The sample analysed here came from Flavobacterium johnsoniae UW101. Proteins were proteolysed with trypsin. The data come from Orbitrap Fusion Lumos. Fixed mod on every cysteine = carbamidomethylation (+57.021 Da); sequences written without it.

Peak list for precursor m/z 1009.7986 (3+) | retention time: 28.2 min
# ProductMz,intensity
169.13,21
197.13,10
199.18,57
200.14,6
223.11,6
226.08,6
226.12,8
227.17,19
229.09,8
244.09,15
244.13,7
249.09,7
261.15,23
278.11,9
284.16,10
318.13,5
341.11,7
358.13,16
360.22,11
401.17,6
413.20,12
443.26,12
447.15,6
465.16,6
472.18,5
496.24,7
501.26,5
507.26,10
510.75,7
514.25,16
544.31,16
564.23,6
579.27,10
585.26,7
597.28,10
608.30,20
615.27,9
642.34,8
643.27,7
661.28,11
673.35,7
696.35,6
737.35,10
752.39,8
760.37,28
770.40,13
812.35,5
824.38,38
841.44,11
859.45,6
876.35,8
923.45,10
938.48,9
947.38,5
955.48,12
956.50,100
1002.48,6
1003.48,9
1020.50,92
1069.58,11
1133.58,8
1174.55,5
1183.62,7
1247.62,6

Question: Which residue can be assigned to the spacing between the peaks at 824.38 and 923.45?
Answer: The peaks are 99.07 apart, matching valine (V) with residue mass 99.07.

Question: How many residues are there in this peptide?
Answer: 27 amino acid residues.

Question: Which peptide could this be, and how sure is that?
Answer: IIDGDKQANM(ox)ASYNNENLPVSETM(ox)VNK, very strong

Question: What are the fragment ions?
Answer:
* 169.13 = int. PV-CO
* 197.13 = int. PV
* 199.18 = a2+
* 226.08 = int. NE-H2O
* 227.17 = b2+
* 229.09 = int. NN
* 244.09 = int. NE
* 244.13 = y2-NH3+
* 249.09 = int. TM(ox)
* 261.15 = y2+
* 278.11 = int. YN
* 284.16 = int. PVS
* 318.13 = int. SET
* 358.13 = int. NNE
* 360.22 = y3+
* 401.17 = int. IDGD
* 413.20 = int. PVSE
* 443.26 = y4-CH4SO+
* 465.16 = int. SETM(ox)
* 472.18 = int. NNEN
* 496.24 = b5-H2O+
* 507.26 = y4+
* 510.75 = y9++
* 514.25 = b5+
* 544.31 = y5-CH4SO+
* 608.30 = y5+
* 642.34 = b6+
* 661.28 = int. PVSETM(ox)
* 673.35 = y6-CH4SO+
* 737.35 = y6+
* 752.39 = b7-H2O+
* 760.37 = y7-CH4SO+
* 770.40 = b7+
* 824.38 = y7+
* 841.44 = b8+
* 859.45 = y8-CH4SO+
* 923.45 = y8+
* 955.48 = b9+
* 956.50 = y9-CH4SO+
* 1002.48 = y9-H2O+
* 1003.48 = y9-NH3+
* 1020.50 = y9+
* 1069.58 = y10-CH4SO+
* 1133.58 = y10+
* 1183.62 = y11-CH4SO+
* 1247.62 = y11+

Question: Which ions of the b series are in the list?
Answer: b2, b5, b6, b7, b8 and b9.